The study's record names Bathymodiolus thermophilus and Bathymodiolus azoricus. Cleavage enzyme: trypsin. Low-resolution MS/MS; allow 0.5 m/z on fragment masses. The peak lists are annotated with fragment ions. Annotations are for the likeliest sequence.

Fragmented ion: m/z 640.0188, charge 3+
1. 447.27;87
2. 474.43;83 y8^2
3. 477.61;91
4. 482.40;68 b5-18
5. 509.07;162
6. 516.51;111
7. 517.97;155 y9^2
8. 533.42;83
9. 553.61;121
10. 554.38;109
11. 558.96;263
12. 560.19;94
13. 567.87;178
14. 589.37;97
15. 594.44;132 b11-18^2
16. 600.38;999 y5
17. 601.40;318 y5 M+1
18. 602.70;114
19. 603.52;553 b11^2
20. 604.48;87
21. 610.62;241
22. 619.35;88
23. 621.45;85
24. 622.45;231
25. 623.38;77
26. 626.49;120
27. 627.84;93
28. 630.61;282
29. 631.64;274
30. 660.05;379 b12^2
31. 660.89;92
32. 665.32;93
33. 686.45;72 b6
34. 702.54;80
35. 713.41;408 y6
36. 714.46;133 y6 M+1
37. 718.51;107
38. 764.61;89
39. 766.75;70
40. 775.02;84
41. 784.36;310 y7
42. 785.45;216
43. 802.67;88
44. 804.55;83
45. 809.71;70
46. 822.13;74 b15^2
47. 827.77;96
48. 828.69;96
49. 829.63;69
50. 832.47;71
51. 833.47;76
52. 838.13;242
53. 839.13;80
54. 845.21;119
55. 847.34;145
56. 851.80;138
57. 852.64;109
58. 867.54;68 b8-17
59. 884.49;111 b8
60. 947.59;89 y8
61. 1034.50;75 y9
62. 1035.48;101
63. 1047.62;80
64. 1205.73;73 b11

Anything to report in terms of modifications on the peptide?
Negative.

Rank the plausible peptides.
ASNKVWVVSYAIPLNEK [99%]

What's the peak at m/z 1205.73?
The signal at m/z 1205.73 is annotated b11: the first 11 residues (ASNKVWVVSYA), charge 1+.

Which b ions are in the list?
b6, b8, b11, b12 and b15.

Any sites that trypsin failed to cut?
1 in total, after K4.

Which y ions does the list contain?
y5, y6, y7, y8 and y9.